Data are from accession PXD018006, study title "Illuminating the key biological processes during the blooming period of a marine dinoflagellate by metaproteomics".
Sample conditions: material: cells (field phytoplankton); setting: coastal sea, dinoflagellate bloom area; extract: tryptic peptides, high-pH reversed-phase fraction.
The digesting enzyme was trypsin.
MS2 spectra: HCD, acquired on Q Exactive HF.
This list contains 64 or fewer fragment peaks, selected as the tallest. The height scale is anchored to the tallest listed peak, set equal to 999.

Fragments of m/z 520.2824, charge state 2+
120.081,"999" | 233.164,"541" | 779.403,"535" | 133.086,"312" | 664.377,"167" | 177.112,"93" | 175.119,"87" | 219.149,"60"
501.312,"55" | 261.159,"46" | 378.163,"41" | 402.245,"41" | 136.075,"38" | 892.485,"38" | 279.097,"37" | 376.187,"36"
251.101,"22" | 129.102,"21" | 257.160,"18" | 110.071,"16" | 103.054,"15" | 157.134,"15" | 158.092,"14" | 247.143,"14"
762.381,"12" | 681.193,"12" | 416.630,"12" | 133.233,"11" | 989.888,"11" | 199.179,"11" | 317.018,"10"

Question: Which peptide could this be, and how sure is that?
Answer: FIDYVQVR
Assignment confidence: 99%

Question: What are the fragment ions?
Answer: {"F immonium": 120.081, "Y immonium": 136.075, "y1-NH3": 158.092, "y1": 175.119, "a2": 233.164, "DY-CO internal": 251.101, "y2-NH3": 257.160, "b2": 261.159, "DY internal": 279.097, "b3": 376.187, "DYV internal": 378.163, "y3": 402.245, "y4": 501.312, "y5": 664.377, "y6-NH3": 762.381, "y6": 779.403, "y7": 892.485}

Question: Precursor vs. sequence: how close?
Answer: The error is +0.4 ppm, given a calculated m/z of 520.2822.

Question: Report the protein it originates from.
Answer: DDRGK domain-containing protein 1 (PCOR1329_LOCUS22271, A0ABN9RNX9, Prorocentrum cordatum), residues 50 to 57.

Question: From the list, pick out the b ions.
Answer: b2 and b3.